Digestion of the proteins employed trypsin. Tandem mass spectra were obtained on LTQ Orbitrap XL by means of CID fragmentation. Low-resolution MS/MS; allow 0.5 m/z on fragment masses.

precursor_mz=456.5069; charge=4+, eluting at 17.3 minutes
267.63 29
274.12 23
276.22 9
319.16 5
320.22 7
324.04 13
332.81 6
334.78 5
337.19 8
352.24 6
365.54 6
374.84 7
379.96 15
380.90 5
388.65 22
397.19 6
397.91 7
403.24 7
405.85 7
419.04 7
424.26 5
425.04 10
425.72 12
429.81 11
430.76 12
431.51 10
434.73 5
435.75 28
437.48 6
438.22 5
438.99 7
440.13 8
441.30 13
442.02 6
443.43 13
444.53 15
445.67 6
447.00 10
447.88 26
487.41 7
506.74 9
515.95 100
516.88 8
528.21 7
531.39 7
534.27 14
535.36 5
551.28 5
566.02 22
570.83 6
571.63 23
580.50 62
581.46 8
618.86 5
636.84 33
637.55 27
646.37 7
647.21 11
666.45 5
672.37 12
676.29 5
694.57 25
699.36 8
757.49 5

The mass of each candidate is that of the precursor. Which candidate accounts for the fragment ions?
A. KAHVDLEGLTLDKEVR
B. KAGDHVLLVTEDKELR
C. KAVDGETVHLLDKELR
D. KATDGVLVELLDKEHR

A, namely KAHVDLEGLTLDKEVR.

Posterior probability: 99%
Ions assigned: 515.95 y9^2; 580.50 y10^2; 636.84 y11^2; 694.57 y12^2; 274.12 y2; 534.27 b5-NH3; 430.76 y7^2; 425.72 b8^2; 647.21 b12^2 or b6-NH3; 276.22 b5^2; 337.19 b3; 487.41 y8^2; 403.24 y3; 531.39 y4; 551.28 b5; 535.36 b5-NH3 M+1